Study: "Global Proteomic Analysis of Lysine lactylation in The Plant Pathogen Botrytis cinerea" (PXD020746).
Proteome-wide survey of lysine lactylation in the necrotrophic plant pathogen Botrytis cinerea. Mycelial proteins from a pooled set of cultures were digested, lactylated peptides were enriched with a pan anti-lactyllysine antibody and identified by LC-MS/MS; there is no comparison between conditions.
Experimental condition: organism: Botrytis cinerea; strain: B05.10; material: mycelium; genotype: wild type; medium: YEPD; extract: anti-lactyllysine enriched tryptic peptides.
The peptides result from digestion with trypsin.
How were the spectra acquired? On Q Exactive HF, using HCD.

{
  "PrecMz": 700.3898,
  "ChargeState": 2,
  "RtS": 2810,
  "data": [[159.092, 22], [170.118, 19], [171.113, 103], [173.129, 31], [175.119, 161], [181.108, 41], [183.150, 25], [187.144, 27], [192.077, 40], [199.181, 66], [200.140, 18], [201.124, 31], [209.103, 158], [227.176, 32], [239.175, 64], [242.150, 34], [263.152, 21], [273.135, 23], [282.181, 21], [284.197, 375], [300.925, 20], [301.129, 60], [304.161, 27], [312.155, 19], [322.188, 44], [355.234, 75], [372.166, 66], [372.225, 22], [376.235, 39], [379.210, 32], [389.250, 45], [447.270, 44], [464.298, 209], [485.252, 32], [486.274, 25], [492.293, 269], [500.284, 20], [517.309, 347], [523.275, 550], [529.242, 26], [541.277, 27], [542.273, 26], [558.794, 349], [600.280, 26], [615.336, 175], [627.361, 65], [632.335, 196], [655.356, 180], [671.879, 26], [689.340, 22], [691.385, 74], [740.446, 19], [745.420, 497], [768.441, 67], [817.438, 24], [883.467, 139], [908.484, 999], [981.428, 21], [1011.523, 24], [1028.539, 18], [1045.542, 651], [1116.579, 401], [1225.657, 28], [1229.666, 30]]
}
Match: GLIAHYLDQK(hib)R, 0.90
Modifications: hydroxyisobutyrylation on K10
Calculated monoisotopic mass: 1398.7619 Da
Precursor mass error: +2.2 ppm
Bonds covered: 10 of 10
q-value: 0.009
Neutral mass: 1398.765 Da
Termini: one end was not made by the enzyme
Stretches of unproven order: none
Fragment ions:
* 175.12 = y1
* 389.25 = y2
* 517.31 = y3
* 632.34 = y4
* 745.42 = y5
* 908.48 = y6
* 1045.54 = y7
* 523.28 = y7^2
* 1116.58 = y8
* 558.79 = y8^2
* 1229.67 = y9
* 615.34 = y9^2
* 671.88 = y10^2
* 171.11 = b2
* 284.20 = b3
* 355.23 = b4
* 492.29 = b5
* 655.36 = b6
* 768.44 = b7
* 883.47 = b8
* 1011.52 = b9
* 1225.66 = b10
* 372.23 = y2-NH3
* 500.28 = y3-NH3
* 464.30 = a5
* 627.36 = a6
* 740.45 = a7
* 691.39 = p-H2O^2
* 181.11 = AH-CO internal
* 199.18 = LI-CO internal
* 209.10 = AH internal
* 227.18 = LI internal
* 273.14 = HY-CO internal
* 301.13 = HY internal
* 322.19 = IAH internal
* 372.17 = AHY internal
* 485.25 = IAHY internal
* 529.24 = HYLD internal